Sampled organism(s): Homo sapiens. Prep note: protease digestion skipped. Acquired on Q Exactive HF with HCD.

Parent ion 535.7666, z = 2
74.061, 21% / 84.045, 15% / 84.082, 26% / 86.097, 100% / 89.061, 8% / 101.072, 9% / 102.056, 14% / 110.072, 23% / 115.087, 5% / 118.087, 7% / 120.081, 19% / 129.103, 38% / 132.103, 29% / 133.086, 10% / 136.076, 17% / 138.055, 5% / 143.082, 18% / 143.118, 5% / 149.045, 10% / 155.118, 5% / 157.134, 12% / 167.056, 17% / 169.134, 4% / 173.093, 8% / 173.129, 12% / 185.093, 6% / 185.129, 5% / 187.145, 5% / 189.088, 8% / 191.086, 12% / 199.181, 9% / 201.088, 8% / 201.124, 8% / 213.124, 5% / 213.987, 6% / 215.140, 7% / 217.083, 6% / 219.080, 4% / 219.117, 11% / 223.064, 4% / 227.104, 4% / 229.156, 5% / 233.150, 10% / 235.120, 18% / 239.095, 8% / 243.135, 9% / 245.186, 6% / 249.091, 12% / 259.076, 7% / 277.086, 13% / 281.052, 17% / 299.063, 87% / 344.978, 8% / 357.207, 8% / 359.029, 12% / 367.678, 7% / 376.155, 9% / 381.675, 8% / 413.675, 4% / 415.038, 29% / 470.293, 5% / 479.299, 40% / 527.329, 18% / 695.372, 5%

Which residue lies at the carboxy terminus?
Leucine or isoleucine, L/I.

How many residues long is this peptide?
Residue count: 9.

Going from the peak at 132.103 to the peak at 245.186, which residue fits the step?
Taking the difference yields 113.083, in agreement with leucine or isoleucine (L/I), residue mass 113.084.

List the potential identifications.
{"M(+15.99)EVSEPHIL": 0.99}

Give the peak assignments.
132.103 -> y(1), 245.186 -> y(2), 479.299 -> y(4), 695.372 -> y(6), 277.086 -> b(2), 376.155 -> b(3), 413.675 -> b(7)^2, 259.076 -> b(2)-H2O, 249.091 -> a(2), 84.045 -> immonium E-H2O, 86.097 -> immonium L/I, 102.056 -> immonium E, 110.072 -> immonium H

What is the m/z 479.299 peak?
m/z 479.299 corresponds to y(4), i.e. the last 4 residues (PHIL), charge 1+.

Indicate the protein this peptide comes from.
Protein SON (SON, P18583), residues 194 to 202.

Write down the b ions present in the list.
b2, b3 and b7.